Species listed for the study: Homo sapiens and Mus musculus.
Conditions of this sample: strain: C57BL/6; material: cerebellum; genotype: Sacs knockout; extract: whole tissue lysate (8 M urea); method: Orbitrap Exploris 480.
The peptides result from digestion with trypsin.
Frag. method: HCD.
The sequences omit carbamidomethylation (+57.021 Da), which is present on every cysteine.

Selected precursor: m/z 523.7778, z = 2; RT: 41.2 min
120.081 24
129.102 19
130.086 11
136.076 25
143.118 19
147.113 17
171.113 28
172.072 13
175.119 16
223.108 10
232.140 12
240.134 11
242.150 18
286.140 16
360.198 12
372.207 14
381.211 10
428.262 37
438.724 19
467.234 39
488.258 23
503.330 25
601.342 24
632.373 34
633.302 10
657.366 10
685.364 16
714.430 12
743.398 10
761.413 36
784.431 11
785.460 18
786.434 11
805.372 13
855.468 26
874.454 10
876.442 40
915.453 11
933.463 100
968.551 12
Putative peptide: LGDEETVRK
Chance of being right: 99%
Elemental formula: C43H75N13O17; Bonds covered: 6 of 8; Neutral mass: 1045.541 Da; Order taken from the database: T6-R8
Annotation: 129.102 y1-H2O, 130.086 y1-NH3, 143.118 a2, 147.113 y1, 171.113 b2, 286.140 b3, 372.207 y6-H2O++, 381.211 y6++, 438.724 y7++, 467.234 y8++, 503.330 y4, 632.373 y5, 743.398 y6-H2O, 761.413 y6, 876.442 y7, 915.453 y8-H2O, 933.463 y8